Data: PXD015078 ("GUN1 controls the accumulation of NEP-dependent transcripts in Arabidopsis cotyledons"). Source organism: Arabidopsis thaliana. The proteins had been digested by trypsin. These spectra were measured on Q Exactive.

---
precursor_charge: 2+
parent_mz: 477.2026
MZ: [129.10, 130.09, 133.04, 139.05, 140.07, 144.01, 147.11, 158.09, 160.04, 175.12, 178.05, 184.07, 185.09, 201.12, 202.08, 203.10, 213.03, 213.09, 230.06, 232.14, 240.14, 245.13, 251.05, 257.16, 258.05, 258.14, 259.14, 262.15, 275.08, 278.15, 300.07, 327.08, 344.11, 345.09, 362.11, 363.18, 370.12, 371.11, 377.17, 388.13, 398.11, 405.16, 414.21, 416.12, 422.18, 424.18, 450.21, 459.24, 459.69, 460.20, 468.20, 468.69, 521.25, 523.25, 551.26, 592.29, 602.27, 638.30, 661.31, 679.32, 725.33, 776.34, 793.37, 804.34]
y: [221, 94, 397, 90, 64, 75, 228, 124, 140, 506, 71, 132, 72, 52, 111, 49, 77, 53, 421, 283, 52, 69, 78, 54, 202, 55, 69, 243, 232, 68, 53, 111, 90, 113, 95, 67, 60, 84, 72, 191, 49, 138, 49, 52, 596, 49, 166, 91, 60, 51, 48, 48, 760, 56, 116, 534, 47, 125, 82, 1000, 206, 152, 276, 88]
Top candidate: C[+57.0215]NSAVC[+57.0215]SR, secure, 99%
PTMs: carbamidomethylation on C1 and carbamidomethylation on C6
Precursor mass error: +5.4 ppm
Matched intensity: 59%
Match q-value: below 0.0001
Neutral mass: 952.391 Da
Stretches of unproven order: none
Fragment matches: y6 = 679.32; y4 = 521.25; y3 = 422.18; y5 = 592.29; y1 = 175.12; a1 = 133.04; y7 = 793.37; y2 = 262.15; b2 = 275.08; b2-NH3 = 258.05; y7-NH3 = 776.34; y3-NH3 = 405.16; internal-NS-H2O = 184.07; y1-NH3 = 158.09; b3-NH3 = 345.09; internal-NS = 202.08; b3 = 362.11; b3-H2O = 344.11; y6-H2O = 661.31; y2-NH3 = 245.13; b4-NH3 = 416.12; parent-H2O^2 = 468.20; parent-NH3^2 = 468.69